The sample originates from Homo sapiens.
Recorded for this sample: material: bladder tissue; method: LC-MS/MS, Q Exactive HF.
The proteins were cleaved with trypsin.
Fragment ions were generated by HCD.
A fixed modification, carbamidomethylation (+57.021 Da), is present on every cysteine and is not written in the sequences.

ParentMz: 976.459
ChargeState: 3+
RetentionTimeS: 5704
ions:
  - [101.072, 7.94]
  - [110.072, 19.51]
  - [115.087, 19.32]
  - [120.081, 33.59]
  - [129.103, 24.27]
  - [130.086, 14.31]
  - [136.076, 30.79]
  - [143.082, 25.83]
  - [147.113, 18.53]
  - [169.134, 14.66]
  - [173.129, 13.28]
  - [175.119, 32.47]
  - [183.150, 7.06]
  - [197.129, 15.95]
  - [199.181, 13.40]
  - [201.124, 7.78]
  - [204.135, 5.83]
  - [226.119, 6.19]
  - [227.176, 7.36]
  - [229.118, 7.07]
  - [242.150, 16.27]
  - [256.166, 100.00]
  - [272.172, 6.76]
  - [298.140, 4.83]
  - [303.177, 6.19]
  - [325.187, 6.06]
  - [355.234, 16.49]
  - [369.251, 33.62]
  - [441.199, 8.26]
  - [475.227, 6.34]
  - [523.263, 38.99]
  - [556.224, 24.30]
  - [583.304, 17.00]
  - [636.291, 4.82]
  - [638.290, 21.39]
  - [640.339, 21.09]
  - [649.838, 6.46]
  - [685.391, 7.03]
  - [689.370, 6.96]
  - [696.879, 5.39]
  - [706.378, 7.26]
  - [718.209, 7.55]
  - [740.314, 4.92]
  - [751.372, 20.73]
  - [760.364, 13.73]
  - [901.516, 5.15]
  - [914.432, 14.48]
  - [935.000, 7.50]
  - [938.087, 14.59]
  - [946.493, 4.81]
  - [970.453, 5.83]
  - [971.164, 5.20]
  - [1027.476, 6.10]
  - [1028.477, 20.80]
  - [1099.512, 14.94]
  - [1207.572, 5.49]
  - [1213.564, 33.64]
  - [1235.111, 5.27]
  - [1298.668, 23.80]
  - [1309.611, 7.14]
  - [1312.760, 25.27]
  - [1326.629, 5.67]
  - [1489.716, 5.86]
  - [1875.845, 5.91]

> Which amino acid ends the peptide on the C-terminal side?
It is arginine (R).

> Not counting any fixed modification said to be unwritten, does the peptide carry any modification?
Yes. Present: carbamylation on the N-terminus.

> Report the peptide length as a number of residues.
It contains 25 residues.

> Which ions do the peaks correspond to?
y1	175.119
y2	303.177
y4	523.263
y5	638.290
y6	751.372
y7	914.432
y8	1028.477
y9	1099.512
y10	1213.564
y11	1326.629
y12	1489.716
y16	1875.845
b1	143.082
b2	256.166
b3	369.251
y11-NH3	1309.611
a1	115.087
p-H2O^3+	970.453
int PV-CO	169.134
int PV	197.129
int IL-CO	199.181
int VE-CO	201.124
int QP	226.119
int IL	227.176
int VE	229.118
int LQ	242.150
int QPV	325.187
int ILQ	355.234
int PVED	441.199
int PVEDD	556.224
immonium Q	101.072
immonium Y	136.076

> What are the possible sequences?
[+43.0058]-VILQPVEDDPSSDYINANYIDGYQR
Conf.: 99%